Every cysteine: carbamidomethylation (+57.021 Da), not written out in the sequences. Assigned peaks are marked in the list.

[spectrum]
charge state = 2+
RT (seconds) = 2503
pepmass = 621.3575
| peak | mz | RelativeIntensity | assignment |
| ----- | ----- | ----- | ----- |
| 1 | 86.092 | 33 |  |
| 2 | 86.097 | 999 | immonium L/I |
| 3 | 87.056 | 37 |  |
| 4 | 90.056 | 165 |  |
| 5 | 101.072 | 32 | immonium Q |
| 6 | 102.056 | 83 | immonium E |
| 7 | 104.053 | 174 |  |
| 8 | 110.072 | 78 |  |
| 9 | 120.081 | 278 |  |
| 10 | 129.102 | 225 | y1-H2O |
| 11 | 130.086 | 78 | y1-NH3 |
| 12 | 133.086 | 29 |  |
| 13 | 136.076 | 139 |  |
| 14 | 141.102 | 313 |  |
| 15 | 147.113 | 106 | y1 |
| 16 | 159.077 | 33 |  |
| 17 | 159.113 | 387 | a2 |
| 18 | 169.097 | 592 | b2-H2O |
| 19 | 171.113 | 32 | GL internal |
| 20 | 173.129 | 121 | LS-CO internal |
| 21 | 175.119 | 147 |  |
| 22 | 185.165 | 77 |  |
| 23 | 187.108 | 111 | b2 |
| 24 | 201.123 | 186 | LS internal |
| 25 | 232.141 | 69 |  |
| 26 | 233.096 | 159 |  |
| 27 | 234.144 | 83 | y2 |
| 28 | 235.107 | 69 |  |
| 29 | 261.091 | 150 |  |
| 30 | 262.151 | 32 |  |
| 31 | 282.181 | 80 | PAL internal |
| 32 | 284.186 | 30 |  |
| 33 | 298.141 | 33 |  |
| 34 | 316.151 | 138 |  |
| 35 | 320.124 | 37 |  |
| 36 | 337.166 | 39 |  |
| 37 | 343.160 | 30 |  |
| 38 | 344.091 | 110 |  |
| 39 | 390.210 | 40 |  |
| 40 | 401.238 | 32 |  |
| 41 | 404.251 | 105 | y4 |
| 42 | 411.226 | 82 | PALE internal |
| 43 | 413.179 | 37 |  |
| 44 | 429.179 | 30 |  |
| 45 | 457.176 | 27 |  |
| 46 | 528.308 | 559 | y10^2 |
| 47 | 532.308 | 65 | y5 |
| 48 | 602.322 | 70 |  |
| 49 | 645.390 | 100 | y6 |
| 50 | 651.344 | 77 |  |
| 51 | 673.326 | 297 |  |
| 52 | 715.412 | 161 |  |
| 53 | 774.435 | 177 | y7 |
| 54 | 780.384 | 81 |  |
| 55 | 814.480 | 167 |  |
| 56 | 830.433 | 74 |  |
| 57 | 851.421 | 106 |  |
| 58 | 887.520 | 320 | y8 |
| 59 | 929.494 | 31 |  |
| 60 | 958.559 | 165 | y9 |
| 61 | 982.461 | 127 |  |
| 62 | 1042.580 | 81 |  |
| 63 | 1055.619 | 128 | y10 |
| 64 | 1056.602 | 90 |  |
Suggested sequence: SVPALELQGLSK [0.99]
Chemical formula: C55H96N14O18 | Matched intensity: 55% | Protein: ABC transporter, ATP-binding protein (MXAN_0554, Q1DEV0) | Location: 2-13 | Precursor neutral mass: 1240.700 Da | Order not fixed by the main ion series: S1-V2, G9-L10

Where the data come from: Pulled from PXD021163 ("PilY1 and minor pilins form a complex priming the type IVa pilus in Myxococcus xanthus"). Sample origin: Myxococcus xanthus DK 1622. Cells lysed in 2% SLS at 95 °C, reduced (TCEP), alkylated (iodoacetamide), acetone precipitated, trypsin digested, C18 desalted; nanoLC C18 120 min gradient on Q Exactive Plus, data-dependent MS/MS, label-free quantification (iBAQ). The sample: strain: DK1622 derivative. Digestion enzyme: trypsin.